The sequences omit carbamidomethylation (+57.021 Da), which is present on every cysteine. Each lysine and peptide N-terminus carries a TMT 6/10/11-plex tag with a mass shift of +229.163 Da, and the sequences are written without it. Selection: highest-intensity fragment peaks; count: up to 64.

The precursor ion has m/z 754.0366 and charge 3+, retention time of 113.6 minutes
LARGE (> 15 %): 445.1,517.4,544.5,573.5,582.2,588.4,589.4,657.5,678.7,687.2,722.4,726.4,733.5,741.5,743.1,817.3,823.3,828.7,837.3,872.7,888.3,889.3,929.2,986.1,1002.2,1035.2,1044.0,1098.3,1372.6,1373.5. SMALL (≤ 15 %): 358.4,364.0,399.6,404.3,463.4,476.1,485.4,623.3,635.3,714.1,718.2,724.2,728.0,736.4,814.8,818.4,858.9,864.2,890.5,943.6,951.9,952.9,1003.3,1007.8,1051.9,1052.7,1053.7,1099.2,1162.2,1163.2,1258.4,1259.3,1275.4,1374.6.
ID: QWLCAPLCNHYAINDR
Probability: 0.99
Modifications: only the fixed ones; Formula: C96[13C]4H151N28[15N]O27S2; Cleavages seen: 11 of 15; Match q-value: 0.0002; Order taken from the database: A5-P6, N9-Y11, D15-R16
Annotation: 888.3 = y_7 or b_5, 687.2 = y_11++ or b_9++, 722.4 = y_12++, 588.4 = y_5, 837.3 = b_11++, 872.7 = b_12++, 817.3 = b_4, 929.2 = b_13++, 657.5 = b_3, 1372.6 = y_11 or b_9, 986.1 = b_14++, 1002.2 = y_8, 589.4 = y_5 isotope, 1162.2 = y_9, 818.4 = b_4 isotope, 1003.3 = y_8 isotope, 951.9 = y_15++, 404.3 = y_3, 858.9 = y_14++, 1163.2 = y_9 isotope, 1275.4 = y_10

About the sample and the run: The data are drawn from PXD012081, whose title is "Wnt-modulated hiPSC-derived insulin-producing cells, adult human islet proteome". Organism(s): Homo sapiens. The sample: run type: fraction series; material: hiPSC-derived pancreatic endocrine cells and adult pancreatic islets (mixed in TMT pool); extract: basic pH reversed-phase peptide fraction. The proteins had been digested by trypsin. The peptide ions were fragmented by CID; the mass spectrometer was Orbitrap Fusion. Expect fragment mass errors of up to 0.5 m/z.